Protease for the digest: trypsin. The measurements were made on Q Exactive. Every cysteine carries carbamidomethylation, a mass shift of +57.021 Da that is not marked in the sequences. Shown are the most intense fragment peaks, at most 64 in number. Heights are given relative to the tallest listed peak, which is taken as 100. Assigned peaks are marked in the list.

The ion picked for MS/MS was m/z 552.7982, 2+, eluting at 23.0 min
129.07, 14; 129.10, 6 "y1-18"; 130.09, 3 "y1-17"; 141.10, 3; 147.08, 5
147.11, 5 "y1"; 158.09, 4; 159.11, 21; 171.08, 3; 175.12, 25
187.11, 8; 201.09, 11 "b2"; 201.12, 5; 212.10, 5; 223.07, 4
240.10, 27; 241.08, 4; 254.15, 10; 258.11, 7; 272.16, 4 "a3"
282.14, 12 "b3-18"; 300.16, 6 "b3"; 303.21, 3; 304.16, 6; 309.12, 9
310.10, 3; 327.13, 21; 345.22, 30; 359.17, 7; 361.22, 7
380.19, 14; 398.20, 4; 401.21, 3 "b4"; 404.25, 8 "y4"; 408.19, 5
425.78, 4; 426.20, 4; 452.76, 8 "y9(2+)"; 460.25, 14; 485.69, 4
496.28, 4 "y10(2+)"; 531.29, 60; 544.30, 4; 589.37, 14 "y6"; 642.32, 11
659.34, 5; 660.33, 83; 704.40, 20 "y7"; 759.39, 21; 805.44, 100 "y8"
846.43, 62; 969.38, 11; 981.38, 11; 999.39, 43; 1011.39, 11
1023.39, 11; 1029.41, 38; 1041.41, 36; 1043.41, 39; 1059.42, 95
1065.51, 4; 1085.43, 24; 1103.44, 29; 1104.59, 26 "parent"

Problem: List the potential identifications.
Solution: (+42.01)-ASVTDGKTGVK [99%]

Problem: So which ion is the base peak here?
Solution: The signal at m/z 805.44 is annotated y8: the last 8 residues (TDGKTGVK), charge 1+.

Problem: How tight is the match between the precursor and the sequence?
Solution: With a calculated m/z of 552.7984, the error comes to -0.4 ppm.